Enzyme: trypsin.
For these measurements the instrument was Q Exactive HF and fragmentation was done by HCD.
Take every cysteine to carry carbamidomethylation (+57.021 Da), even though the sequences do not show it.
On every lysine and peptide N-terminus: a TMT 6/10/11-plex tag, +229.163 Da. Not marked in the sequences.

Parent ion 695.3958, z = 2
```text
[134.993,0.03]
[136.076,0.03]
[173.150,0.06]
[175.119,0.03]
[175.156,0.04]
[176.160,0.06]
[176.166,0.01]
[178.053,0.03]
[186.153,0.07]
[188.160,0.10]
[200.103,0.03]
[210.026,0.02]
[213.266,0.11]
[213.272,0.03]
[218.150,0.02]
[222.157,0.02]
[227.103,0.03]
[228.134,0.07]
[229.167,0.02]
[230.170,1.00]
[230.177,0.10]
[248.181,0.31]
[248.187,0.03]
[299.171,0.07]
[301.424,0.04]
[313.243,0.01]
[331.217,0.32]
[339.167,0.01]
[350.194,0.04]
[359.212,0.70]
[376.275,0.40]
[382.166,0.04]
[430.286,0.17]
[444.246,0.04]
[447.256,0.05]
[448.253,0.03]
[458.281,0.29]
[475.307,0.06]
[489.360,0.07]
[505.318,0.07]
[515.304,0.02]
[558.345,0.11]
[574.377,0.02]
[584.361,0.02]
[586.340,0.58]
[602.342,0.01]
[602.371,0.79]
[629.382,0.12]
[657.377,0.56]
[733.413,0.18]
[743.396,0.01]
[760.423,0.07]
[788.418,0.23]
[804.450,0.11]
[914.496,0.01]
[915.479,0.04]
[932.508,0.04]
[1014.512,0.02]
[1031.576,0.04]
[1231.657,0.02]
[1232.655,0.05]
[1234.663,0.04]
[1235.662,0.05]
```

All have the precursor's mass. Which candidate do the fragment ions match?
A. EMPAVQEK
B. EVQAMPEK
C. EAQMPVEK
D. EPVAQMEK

Choose B, EVQAMPEK.

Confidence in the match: 99%
Matched peaks: {"376.275": "y1", "505.318": "y2", "602.371": "y3", "733.413": "y4", "804.450": "y5", "932.508": "y6", "1031.576": "y7", "359.212": "b1", "458.281": "b2", "586.340": "b3", "657.377": "b4", "788.418": "b5", "1014.512": "b7", "584.361": "y3-H2O", "914.496": "y6-H2O", "915.479": "y6-NH3", "331.217": "a1", "430.286": "a2", "558.345": "a3", "629.382": "a4", "760.423": "a5", "200.103": "internal-QA", "227.103": "internal-PE", "228.134": "internal-VQ", "299.171": "internal-VQA", "230.170": "intact tag"}